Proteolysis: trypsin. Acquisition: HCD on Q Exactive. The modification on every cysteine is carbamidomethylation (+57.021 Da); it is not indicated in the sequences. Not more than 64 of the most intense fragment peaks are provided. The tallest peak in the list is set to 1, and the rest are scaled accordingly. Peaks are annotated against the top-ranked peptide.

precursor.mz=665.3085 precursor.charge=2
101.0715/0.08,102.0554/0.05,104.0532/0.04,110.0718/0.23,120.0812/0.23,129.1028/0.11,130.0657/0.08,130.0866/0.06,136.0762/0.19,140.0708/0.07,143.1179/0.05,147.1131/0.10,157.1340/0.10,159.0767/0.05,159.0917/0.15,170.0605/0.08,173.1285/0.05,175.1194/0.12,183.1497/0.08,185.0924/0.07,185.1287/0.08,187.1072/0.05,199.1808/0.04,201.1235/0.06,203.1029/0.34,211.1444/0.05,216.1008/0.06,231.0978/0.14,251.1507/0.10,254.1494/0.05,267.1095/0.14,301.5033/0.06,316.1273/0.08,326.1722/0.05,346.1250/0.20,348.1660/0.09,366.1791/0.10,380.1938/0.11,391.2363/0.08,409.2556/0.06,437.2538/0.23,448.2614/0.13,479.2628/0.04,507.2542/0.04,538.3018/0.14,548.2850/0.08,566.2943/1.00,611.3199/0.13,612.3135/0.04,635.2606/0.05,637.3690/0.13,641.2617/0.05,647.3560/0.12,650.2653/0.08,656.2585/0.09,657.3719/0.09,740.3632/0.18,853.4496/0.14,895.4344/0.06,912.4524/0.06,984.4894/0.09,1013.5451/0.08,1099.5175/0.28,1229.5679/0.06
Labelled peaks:
ion	m/z
immonium E	102.06
immonium M	104.05
immonium F	120.08
y1-H2O+	129.10
y1-NH3+	130.09
immonium Y	136.08
y1+	147.11
a2+	203.10
b2+	231.10
b3+	346.13
y3+	391.24
y4+	448.26
y5+	611.32
y6+	740.36
y7+	853.45
y8+	984.49
y9+	1099.52
Interpretation: TEDMIEYGPFK - 99%
Molecular formula: C60H88N12O20S | Calculated mass: 1328.5959 Da | Precursor error: +5.0 ppm | Explained intensity: 34% | Backbone bonds with an ion: 8 of 10 | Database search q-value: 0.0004 | Observed mass: 1328.602 Da